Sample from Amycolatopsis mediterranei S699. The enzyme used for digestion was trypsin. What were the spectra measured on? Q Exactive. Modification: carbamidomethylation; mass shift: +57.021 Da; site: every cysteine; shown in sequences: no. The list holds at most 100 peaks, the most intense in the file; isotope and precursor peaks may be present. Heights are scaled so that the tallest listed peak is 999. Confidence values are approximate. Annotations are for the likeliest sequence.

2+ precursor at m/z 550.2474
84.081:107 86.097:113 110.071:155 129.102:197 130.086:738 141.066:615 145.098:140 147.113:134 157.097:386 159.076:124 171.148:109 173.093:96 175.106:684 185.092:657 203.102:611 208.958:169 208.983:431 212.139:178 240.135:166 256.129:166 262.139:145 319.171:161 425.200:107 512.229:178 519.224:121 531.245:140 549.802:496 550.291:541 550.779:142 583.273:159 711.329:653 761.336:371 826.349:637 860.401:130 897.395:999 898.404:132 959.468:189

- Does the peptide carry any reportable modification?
  Nope.

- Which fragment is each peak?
  84.081 imm K-NH3 | 129.102 y1-H2O | 130.086 y1-NH3 | 141.066 int. AS-H2O | 145.098 int. TA-CO | 147.113 y1 | 159.076 int. AS | 173.093 int. TA | 175.106 a2 | 185.092 b2-H2O | 203.102 b2 | 256.129 b3-H2O | 262.139 y2 | 425.200 y3 | 512.229 y4 | 583.273 y5 | 711.329 y7 | 826.349 y8 | 897.395 y9 | 898.404 y9 iso1

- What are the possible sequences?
  TTADGAASYDK (99%)

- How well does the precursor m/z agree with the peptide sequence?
  Calculated m/z 550.2487 implies an error of -2.4 ppm.

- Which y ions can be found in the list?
  y1, y2, y3, y4, y5, y7, y8 and y9.

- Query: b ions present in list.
  b2.

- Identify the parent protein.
  Enoyl-CoA hydratase (RAM_26935, A0A9R0P0B4), residues 77 to 87.